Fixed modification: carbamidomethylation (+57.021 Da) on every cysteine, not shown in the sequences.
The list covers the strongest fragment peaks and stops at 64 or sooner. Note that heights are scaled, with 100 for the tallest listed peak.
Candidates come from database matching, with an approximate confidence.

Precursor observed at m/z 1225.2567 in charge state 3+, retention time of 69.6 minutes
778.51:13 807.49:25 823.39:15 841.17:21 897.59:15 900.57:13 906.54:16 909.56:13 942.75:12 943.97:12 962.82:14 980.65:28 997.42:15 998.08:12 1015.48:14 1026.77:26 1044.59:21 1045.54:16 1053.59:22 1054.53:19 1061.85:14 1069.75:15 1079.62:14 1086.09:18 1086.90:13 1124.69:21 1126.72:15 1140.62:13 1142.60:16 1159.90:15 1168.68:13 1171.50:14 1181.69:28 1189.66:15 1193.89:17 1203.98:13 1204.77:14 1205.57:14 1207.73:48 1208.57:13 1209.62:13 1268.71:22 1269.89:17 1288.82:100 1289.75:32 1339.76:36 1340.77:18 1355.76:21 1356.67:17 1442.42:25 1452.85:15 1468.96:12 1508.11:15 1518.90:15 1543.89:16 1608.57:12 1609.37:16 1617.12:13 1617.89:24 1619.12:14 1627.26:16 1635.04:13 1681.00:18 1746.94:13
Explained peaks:
y7: 807.49
y8: 906.54
y9: 1053.59
y10: 1124.69
y12: 1339.76
y13: 1452.85
y27^2: 1508.11
y29^2: 1617.12
y12 iso1: 1340.77
Call: VIASAM[Oxidation]ANAEQTEGLRGDDLYISQAFVDEGVTMR, probable
Modified residues: oxidation on M6
Molecular formula: C155H249N43O56S2
Calculated mass: 3672.7400 Da
Intensity explained: 15%
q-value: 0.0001
Protein's organism: Cutibacterium granulosum

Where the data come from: Taxon: Cutibacterium granulosum DSM 20700. Digestion enzyme: trypsin. Recorded with CID fragmentation (instrument: Orbitrap Fusion Lumos). Fragment m/z values are accurate only to about 0.5.